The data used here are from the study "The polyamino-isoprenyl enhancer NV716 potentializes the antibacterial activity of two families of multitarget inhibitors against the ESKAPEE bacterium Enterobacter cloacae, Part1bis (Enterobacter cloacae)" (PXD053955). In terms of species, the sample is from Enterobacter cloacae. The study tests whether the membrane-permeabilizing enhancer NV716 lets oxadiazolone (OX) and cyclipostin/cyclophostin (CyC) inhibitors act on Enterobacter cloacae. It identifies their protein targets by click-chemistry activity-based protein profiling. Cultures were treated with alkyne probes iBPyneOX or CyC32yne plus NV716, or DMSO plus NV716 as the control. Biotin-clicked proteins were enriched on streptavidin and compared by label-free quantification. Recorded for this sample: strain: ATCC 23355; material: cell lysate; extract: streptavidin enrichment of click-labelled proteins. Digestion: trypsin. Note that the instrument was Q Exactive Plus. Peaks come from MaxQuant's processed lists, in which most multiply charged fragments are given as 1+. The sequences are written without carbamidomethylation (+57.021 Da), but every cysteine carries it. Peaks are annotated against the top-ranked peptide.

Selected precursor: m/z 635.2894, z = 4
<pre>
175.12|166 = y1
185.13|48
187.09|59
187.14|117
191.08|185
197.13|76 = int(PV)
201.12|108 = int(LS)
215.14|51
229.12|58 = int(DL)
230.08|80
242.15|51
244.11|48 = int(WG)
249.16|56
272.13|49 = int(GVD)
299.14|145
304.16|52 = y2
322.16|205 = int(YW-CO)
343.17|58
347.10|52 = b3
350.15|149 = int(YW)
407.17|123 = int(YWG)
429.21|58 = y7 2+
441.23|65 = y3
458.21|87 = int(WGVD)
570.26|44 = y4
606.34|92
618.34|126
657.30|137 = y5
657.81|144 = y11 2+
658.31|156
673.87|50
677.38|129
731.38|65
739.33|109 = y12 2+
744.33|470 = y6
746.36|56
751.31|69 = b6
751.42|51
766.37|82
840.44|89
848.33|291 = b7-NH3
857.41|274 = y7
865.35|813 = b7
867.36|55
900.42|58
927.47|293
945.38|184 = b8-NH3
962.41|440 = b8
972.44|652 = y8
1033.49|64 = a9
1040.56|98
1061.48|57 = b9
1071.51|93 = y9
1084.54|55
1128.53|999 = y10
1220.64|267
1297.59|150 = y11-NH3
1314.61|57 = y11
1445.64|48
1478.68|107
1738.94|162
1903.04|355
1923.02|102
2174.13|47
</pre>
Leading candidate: CGEKFENPVYWGVDLSSEHER
Reliability: 99%
Modifications: only the fixed ones
Chemical formula: C111H160N30O37S
Theoretical neutral mass: 2537.1281 Da
Error: +0.1 ppm
Explained intensity: 65%
Bond coverage: 16 of 20
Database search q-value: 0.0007
Protein match: Asparagine--tRNA ligase (asnS, A0A7H8UJM9)
Protein positions: 323-343
Protein's organism: Enterobacter cloacae
Precursor neutral mass: 2537.128 Da
Order taken from the database: C1-E3, K4-E6